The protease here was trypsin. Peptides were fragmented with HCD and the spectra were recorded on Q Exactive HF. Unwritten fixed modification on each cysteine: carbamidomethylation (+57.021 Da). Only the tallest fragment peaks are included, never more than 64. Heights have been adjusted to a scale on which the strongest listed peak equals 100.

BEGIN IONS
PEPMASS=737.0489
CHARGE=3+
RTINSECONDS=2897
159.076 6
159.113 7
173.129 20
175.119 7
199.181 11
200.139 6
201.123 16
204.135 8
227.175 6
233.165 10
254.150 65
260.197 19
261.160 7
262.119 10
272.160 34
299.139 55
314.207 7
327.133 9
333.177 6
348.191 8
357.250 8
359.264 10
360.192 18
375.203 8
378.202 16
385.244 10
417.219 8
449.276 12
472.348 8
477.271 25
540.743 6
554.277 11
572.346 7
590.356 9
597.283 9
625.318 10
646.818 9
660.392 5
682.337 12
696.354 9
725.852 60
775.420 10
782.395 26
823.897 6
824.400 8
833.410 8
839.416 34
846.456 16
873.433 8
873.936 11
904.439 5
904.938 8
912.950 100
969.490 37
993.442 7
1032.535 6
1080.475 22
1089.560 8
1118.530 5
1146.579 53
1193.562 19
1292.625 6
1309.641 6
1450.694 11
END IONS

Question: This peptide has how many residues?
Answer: Peptide length = 20 residues.

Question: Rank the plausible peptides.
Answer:
* ASIIFNISAVLSCHAAHQNR - 0.99

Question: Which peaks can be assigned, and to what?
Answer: 159.076 [b2], 173.129 [internal-SI-CO], 175.119 [y1], 199.181 [internal-II-CO], 201.123 [internal-SI], 227.175 [internal-II], 233.165 [internal-IF-CO], 254.150 [b3-H2O], 261.160 [internal-IF], 262.119 [internal-FN], 272.160 [b3], 314.207 [internal-SII], 357.250 [a4], 375.203 [internal-IFN], 385.244 [b4], 417.219 [y3], 540.743 [y9^2], 554.277 [y4], 597.283 [y10^2], 625.318 [y5], 646.818 [y11^2], 682.337 [y12^2], 696.354 [y6], 725.852 [y13^2], 782.395 [y14^2], 833.410 [y7], 839.416 [y15^2], 904.439 [y16-NH3^2], 904.938 [y16-NH3^2 M+1], 912.950 [y16^2], 969.490 [y17^2], 993.442 [y8], 1080.475 [y9], 1193.562 [y10], 1292.625 [y11], 1450.694 [y13]

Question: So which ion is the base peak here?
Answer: What appears at m/z 912.950 is y16^2, namely the last 16 residues (FNISAVLSCHAAHQNR), charge 2+.

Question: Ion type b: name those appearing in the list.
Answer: b2, b3 and b4.

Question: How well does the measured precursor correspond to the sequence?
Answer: The calculated m/z is 737.0480, so the error is +1.2 ppm.

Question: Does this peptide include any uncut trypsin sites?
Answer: Zero.